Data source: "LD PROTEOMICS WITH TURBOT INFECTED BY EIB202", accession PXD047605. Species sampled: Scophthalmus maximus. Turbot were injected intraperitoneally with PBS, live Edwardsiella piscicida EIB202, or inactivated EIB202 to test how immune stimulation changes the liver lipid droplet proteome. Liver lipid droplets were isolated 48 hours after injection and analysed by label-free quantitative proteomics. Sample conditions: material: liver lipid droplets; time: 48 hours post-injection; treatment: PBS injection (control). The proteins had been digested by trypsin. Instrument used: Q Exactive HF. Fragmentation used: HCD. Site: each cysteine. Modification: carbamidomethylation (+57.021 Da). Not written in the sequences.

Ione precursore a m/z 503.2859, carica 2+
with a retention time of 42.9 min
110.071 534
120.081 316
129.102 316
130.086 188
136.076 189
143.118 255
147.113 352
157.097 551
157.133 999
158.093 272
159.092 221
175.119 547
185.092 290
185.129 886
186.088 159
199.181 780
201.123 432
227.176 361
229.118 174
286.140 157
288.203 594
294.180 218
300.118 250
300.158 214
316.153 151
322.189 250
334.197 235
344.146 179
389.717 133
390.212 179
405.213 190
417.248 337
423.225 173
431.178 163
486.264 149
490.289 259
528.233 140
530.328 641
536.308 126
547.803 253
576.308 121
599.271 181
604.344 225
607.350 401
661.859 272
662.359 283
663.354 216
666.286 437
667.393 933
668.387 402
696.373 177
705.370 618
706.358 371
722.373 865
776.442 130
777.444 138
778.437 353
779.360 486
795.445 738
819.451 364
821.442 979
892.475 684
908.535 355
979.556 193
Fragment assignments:
  120.081 imm F
  129.102 y1-H2O
  130.086 y1-NH3
  147.113 y1
  157.133 a2
  185.129 b2
  286.140 int AVD
  294.180 y2
  300.158 int DAI
  405.213 y3-H2O
  423.225 y3
  536.308 y4
  607.350 y5
  722.373 y6
  821.442 y7
  892.475 y8
Best match: LAVDAIEFK [99%]
Calculated monoisotopic mass: 1004.5542 Da
Precursor mass error: +3.0 ppm
Explained intensity: 31%
Bond coverage: 8 of 8
Observed mass: 1004.557 Da
Order not shown by the fragments: none